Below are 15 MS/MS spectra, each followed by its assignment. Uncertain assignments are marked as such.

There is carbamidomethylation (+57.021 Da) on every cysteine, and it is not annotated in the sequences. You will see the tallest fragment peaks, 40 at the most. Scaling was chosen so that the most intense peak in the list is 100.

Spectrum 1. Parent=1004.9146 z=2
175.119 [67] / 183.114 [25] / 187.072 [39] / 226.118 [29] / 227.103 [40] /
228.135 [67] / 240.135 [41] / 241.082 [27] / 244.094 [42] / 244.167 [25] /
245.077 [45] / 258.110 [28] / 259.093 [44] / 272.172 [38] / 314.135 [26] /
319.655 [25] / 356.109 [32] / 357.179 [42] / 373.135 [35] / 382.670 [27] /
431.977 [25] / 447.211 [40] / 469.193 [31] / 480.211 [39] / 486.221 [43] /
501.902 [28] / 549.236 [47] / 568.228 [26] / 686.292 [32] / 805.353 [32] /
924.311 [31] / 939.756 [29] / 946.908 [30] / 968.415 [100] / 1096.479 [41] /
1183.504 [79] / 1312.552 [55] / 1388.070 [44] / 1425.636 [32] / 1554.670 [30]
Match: INEELESQYQQS[Phospho]MDSK (prob. 70%); INEELESQYQQSMDS[Phospho]K (prob. 30%)
These differ only in where the modification sits.
Fragment assignments under the best match:
228.135 → b2
241.082 → internal EE-H2O
244.094 → internal NE
259.093 → internal EE
357.179 → b3
373.135 → internal NEE
469.193 → b4-NH3
480.211 → y4
486.221 → b4
549.236 → y5-H3PO4
805.353 → y7-H3PO4
968.415 → y8-H3PO4
1096.479 → y9-H3PO4
1183.504 → y10-H3PO4
1312.552 → y11-H3PO4
1425.636 → y12-H3PO4
1554.670 → y13-H3PO4

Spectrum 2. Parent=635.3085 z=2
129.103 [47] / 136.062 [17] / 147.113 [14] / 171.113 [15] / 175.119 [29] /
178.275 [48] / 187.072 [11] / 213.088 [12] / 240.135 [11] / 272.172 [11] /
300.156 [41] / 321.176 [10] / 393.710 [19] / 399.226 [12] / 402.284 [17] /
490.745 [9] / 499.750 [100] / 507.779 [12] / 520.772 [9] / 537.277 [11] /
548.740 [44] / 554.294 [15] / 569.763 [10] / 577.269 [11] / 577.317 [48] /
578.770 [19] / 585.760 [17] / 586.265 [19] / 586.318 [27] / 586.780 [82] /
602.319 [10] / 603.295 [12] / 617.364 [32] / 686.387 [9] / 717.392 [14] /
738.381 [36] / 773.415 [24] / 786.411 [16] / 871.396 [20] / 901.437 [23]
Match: IGEVSS[Phospho]PKASSK (prob. 80%); IGEVS[Phospho]SPKASSK (prob. 15%)
These differ only in where the modification sits.
Fragment assignments under the best match:
129.103 → y1-H2O
147.113 → y1
171.113 → b2
300.156 → b3
321.176 → y3
399.226 → b4
569.763 → y11-H2O++
578.770 → y11++
586.318 → prec-H3PO4++
617.364 → y6
686.387 → y7-H3PO4
773.415 → y8-H3PO4
871.396 → y8

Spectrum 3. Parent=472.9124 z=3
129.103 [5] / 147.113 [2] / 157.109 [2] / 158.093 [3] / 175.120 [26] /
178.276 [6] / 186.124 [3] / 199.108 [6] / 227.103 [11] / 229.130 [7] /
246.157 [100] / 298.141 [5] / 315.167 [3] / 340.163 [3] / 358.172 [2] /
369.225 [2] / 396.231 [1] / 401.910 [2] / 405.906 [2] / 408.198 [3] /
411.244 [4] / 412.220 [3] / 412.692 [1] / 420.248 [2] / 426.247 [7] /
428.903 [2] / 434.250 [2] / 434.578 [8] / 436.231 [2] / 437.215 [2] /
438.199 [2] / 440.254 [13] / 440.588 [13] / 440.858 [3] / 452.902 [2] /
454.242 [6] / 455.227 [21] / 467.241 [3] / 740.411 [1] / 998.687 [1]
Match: unassigned

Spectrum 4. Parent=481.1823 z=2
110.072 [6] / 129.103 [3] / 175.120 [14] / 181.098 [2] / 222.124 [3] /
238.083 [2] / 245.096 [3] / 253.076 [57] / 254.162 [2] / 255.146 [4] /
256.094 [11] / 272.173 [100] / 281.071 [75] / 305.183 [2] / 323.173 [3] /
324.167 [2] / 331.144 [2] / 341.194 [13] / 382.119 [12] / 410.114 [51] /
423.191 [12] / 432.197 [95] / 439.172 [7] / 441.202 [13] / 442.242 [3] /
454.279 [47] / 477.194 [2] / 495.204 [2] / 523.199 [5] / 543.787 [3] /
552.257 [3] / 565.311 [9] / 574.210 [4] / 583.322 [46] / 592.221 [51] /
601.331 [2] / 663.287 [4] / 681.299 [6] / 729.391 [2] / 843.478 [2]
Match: SCFQS[Phospho]PR (prob. 98%)
Formula: C36H57N12O15PS; Bonds covered: 3 of 6
Fragment assignments:
175.120 → y1
254.162 → y2-H2O
255.146 → y2-NH3
272.173 → y2
341.194 → y3-H3PO4
432.197 → prec-H3PO4++
439.172 → y3
495.204 → a4
523.199 → b4
592.221 → b5-H3PO4

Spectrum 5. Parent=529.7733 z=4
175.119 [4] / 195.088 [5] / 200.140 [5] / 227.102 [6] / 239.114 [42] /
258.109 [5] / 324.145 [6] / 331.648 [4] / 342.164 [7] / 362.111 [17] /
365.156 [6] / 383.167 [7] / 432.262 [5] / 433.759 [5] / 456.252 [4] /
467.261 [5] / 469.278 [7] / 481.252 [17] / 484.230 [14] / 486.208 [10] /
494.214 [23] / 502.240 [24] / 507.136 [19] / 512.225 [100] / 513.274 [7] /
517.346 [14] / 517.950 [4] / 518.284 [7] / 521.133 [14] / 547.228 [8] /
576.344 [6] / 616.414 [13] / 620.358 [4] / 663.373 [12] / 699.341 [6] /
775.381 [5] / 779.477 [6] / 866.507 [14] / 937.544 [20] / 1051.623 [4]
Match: AKS[Phospho]PTPESSTIASYVTLRK (prob. 75%); AKSPT[Phospho]PESSTIASYVTLRK (prob. 20%)
These differ only in where the modification sits.
Fragment assignments under the best match:
200.140 → b2
331.648 → b6++
433.759 → y7++
467.261 → b5-H3PO4
469.278 → y8++
517.346 → y4
517.950 → y14+++
518.284 → y14+++ isotope
547.228 → b5-H2O
576.344 → y10++
616.414 → y5
663.373 → y12++
779.477 → y6
866.507 → y7
937.544 → y8

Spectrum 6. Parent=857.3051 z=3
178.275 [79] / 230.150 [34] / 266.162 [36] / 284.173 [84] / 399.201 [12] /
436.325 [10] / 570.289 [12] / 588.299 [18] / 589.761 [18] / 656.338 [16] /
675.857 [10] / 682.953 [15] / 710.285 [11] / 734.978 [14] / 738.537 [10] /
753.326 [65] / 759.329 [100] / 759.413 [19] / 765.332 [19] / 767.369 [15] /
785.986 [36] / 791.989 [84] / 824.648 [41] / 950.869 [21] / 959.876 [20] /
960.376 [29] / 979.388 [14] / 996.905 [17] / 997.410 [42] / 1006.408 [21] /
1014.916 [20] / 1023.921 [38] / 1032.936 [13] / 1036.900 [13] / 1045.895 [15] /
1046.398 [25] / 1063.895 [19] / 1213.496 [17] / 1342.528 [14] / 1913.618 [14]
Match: unassigned

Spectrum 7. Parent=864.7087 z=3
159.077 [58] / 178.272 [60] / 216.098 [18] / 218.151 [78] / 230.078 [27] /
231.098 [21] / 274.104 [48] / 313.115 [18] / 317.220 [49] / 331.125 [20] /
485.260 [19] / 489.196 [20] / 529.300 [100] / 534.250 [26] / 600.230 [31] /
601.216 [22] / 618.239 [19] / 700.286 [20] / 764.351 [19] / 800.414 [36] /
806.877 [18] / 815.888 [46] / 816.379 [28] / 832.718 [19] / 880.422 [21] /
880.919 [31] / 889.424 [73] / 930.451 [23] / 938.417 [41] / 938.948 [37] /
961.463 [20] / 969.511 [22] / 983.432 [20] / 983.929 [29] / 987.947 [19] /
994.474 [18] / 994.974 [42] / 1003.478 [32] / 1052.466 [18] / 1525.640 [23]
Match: not identified

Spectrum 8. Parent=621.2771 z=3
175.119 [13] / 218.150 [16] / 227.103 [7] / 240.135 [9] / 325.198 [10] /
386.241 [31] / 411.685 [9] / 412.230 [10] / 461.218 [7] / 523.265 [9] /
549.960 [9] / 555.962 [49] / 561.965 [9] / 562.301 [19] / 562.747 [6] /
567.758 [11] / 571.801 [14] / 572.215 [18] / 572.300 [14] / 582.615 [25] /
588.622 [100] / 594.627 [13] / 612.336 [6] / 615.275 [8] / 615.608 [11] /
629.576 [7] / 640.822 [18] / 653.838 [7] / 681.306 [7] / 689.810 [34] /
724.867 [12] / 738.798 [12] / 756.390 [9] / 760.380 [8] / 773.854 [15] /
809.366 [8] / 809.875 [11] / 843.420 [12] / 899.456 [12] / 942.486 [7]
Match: RVS[Phospho]SS[Phospho]RSVSGSPEPAAK (prob. 25%); RVS[Phospho]SSRS[Phospho]VSGSPEPAAK (prob. 20%); RVSS[Phospho]S[Phospho]RSVSGSPEPAAK (prob. 15%); RVSS[Phospho]SRS[Phospho]VSGSPEPAAK (prob. 15%)
These differ only in where the modification sits.
Fragment assignments under the best match:
218.150 → y2
227.103 → internal PE
240.135 → internal PAA
325.198 → b3-H3PO4
386.241 → y4
411.685 → b7-H3PO4++
412.230 → b4-H3PO4
461.218 → b8-H3PO4++
588.622 → prec-H3PO4+++
612.336 → y6
615.275 → prec-H2O+++
615.608 → prec-NH3+++
689.810 → b13-H3PO4++
738.798 → b13++
756.390 → y8
773.854 → b15-H3PO4++
843.420 → y9
942.486 → y10

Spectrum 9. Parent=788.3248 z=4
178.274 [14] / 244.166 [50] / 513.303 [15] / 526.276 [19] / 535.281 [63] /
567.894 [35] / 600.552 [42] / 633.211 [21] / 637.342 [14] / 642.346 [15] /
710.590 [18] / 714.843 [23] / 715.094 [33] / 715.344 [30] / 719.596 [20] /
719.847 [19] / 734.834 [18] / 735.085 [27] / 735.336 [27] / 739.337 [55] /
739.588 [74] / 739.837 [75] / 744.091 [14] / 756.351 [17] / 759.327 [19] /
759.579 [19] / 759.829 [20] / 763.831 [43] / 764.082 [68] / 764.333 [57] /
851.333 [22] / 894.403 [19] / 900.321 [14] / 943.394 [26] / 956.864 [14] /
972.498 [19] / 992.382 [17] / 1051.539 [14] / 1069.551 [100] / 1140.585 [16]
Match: no peptide assigned

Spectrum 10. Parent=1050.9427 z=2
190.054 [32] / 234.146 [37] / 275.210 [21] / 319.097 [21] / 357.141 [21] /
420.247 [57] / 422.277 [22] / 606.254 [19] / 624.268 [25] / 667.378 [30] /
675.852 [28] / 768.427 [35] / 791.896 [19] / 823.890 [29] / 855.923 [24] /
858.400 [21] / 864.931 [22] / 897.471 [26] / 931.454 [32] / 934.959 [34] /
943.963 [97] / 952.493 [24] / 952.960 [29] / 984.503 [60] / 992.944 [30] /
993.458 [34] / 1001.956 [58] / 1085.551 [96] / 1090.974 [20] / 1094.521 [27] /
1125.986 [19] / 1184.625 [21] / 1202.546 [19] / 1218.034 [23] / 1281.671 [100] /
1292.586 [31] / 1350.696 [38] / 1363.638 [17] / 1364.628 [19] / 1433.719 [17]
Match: SAES[Phospho]PTS[Phospho]PVTSETGSTFKK (prob. 95%)
Formula: C82H135N21O39P2; Bonds covered: 10 of 18
Fragment assignments:
275.210 → y2
357.141 → b4-H3PO4
422.277 → y3
667.378 → y6
675.852 → y13-H3PO4++
768.427 → y7
823.890 → y15++
858.400 → y16-H3PO4++
897.471 → y8
984.503 → y9
1001.956 → prec-H3PO4++
1085.551 → y10
1184.625 → y11
1281.671 → y12
1350.696 → y13-H3PO4

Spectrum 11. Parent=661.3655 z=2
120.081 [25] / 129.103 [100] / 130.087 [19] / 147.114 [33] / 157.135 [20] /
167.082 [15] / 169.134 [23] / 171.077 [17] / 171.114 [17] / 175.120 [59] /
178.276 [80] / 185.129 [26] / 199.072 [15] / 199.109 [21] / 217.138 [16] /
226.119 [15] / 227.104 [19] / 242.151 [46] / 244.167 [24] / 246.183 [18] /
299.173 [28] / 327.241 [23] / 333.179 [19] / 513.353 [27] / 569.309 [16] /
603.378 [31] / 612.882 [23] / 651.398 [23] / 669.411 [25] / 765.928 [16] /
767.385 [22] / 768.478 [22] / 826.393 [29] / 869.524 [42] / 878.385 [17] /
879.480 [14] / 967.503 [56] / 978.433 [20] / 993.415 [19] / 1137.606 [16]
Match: LAGLTVSS[Phospho]PLKR (prob. 65%); LAGLTVS[Phospho]SPLKR (prob. 35%)
These differ only in where the modification sits.
Fragment assignments under the best match:
157.135 → a2
175.120 → y1
185.129 → b2
242.151 → b3
513.353 → y4
569.309 → y10++
669.411 → y6-H3PO4
767.385 → y6
768.478 → y7-H3PO4
869.524 → y8-H3PO4
967.503 → y8
1137.606 → y10

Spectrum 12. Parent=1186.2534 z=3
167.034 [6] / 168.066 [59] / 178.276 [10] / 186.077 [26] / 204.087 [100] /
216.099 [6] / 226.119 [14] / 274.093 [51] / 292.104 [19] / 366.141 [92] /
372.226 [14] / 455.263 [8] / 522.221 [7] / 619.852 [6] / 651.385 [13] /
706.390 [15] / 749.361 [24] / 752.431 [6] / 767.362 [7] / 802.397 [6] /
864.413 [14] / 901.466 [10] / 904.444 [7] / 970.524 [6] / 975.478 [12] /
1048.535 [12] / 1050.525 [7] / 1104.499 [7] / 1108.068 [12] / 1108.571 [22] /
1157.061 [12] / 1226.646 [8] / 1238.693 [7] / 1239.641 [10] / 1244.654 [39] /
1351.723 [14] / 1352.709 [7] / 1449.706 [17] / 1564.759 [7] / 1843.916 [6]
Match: no peptide assigned

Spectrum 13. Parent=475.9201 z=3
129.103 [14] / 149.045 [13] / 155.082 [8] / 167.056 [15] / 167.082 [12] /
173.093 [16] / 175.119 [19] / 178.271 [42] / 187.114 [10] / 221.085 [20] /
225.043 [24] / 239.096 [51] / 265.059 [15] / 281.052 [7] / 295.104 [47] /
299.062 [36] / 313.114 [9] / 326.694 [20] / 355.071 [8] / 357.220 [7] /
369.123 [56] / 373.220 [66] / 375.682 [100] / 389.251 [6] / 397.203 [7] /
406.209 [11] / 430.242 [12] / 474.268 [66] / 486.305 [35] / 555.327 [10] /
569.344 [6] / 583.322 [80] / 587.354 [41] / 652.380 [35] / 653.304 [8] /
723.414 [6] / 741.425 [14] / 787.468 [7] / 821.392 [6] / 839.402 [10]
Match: no peptide assigned

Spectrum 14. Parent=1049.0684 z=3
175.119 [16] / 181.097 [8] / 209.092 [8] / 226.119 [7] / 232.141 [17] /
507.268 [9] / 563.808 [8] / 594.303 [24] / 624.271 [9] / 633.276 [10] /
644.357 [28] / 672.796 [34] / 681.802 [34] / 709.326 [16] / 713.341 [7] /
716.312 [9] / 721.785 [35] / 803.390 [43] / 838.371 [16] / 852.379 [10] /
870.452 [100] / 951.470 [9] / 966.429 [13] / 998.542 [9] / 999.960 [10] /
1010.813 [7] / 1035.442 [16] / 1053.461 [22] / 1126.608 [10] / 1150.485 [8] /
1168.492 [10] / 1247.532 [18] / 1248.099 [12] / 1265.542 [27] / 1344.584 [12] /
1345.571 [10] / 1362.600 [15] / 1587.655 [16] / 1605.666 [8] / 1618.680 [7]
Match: none found

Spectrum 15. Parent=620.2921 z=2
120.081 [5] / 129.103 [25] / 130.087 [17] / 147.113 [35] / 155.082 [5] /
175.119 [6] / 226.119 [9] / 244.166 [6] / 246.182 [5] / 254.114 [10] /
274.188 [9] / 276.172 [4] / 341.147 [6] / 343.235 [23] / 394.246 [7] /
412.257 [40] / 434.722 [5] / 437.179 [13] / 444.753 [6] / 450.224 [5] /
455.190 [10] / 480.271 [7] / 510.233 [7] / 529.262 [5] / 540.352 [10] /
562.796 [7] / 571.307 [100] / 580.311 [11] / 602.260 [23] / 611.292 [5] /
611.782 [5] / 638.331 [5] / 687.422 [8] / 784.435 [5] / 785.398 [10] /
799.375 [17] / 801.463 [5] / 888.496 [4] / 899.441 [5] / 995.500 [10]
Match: none found

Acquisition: The study covers Saccharomyces cerevisiae and Homo sapiens. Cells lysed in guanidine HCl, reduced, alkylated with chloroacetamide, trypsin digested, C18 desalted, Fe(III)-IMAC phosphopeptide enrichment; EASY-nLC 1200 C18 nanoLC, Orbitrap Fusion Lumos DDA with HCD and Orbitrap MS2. Spectra were acquired on Orbitrap Fusion Lumos.